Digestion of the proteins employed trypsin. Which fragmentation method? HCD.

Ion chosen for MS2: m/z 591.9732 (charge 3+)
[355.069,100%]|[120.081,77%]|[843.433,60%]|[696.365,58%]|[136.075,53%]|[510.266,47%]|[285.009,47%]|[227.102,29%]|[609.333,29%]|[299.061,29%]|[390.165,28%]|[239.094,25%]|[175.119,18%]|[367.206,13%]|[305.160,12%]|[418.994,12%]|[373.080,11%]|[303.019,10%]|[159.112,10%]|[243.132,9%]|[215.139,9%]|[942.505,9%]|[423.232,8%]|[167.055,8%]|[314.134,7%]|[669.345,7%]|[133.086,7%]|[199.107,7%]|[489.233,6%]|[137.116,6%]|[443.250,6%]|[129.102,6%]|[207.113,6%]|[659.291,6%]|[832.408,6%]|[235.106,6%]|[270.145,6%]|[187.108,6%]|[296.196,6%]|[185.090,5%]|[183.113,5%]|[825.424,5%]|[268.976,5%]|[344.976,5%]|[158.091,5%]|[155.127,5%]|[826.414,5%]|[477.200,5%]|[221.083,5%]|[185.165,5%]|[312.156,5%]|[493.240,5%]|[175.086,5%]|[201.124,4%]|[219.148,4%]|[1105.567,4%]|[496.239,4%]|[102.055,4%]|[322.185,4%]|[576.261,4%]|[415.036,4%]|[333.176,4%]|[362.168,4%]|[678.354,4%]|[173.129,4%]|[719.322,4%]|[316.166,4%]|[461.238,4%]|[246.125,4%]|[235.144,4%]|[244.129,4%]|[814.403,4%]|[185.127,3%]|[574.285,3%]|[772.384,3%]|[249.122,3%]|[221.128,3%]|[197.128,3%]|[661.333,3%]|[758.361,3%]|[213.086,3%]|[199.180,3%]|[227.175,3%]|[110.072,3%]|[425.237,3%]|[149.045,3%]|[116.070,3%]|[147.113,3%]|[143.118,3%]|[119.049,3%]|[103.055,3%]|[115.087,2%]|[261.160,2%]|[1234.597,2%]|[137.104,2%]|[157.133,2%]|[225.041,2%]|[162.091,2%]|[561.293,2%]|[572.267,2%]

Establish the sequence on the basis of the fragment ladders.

Charge 3+ and m/z 591.9732 put the neutral mass of the precursor at 1772.898 Da.

The y ions, taken from the C-terminus, build up from water plus a proton (19.018):
y1 175.119: +156.101 = R
y2 322.185: +147.066 = F
y3 423.232: +101.047 = T
y4 510.266: +87.034 = S
y5 609.333: +99.067 = V
y6 696.365: +87.032 = S
y7 843.433: +147.068 = F
y8 942.505: +99.072 = V
y9 1105.567: +163.062 = Y
y10 1234.597: +129.030 = E
Gap from the last y ion to MH+: 539.31 = unidentified residues

Reading the b ions from the N-terminus, with a proton (1.007) as the start:
b2 243.132: +242.125 = a gap, perhaps E + L/I, or K + N
b4 443.250: +200.118 = a gap, perhaps L/I + S, or T + V
b6 669.345: +226.095 = a gap, perhaps E + P
b7 832.408: +163.063 = Y

Between the cleavages of b 443.250 and y 1234.597, by the precursor mass: 97.07 = P

Combined: <242.125><200.118>PEYVFSVSTFR. These steps give only the mass of each gap.

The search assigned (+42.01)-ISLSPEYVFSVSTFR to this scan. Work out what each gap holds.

(+42.01)-IS weighs 242.127, for the gap of 242.125.
LS weighs 200.116, for the gap of 200.118.
Calculated mass 1772.899 Da; observed 1772.898 Da.

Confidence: 99%
Fragment annotation: F immonium = 120.081, y7 = 843.433, y6 = 696.365, Y immonium = 136.075, y4 = 510.266, PE internal = 227.102, y5 = 609.333, PEY internal = 390.165, y1 = 175.119, y2-17 = 305.160, SV-28 internal = 159.112, b2 = 243.132, a2 = 215.139, y8 = 942.505, y3 = 423.232, SPE internal = 314.134, b6 = 669.345, PE-28 internal = 199.107, PEYV internal = 489.233, b4 = 443.250, FS-28 internal = 207.113, b7 = 832.408, FS internal = 235.106, SV internal = 187.108, SP internal = 185.090, SL-18 internal = 183.113, y7-18 = 825.424, y1-17 = 158.091, y7-17 = 826.414, SPEY internal = 477.200, y4-17 = 493.240, SL internal = 201.124, y9 = 1105.567, E immonium = 102.055, y2 = 322.185, y6-18 = 678.354, SL-28 internal = 173.129, b7-18 = 814.403, TF internal = 249.122, TF-28 internal = 221.128, b4-18 = 425.237, y10 = 1234.597